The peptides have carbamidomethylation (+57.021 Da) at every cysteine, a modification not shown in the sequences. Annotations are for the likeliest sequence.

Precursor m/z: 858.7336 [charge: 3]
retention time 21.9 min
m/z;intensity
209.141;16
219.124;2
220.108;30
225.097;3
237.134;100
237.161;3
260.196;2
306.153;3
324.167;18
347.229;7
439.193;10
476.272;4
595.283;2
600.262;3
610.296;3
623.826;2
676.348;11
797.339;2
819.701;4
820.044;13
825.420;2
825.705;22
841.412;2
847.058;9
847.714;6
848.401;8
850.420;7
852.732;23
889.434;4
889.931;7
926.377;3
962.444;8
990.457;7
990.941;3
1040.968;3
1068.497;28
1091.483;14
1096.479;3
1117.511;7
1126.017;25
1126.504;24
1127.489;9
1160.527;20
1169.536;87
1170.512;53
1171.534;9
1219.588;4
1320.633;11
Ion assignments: 260.196 is y2, 347.229 is y3, 476.272 is y4, 676.348 is y6, 848.401 is y8, 962.444 is y9, 1091.483 is y10, 1219.588 is y11, 610.296 is y11++, 1320.633 is y12, 889.434 is y16++, 990.457 is y18++, 1068.497 is y20++, 1126.017 is y21++, 1169.536 is y22++, 825.705 is y23+++, 237.134 is b2, 324.167 is b3, 439.193 is b4, 595.283 is b6, 797.339 is b8, 926.377 is b9, 1117.511 is y21-NH3++, 1160.527 is y22-H2O++, 219.124 is b2-H2O, 306.153 is b3-H2O, 1040.968 is b20-H2O++, 209.141 is a2, 852.732 is precursor-H2O+++, 225.097 is int. HS, 889.931 is y16++ M+1
Assignment: VHSN[+0.9840]GVSDEAEKTKENGDAEESLK, 99%
PTMs: deamidation on N4; Elemental formula: C104H168N30O46; Theoretical neutral mass: 2573.1729 Da; Share of listed intensity explained: 72%; Bond coverage: 16 of 23; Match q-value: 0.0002; Protein: Enolase-phosphatase E1 (A0A7M7Q3N3); Protein positions: 592-615; Precursor neutral mass: 2573.179 Da

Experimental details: Sample: Nasonia vitripennis. The peptides come from proteins digested with trypsin. The mass spectrometer was Q Exactive HF.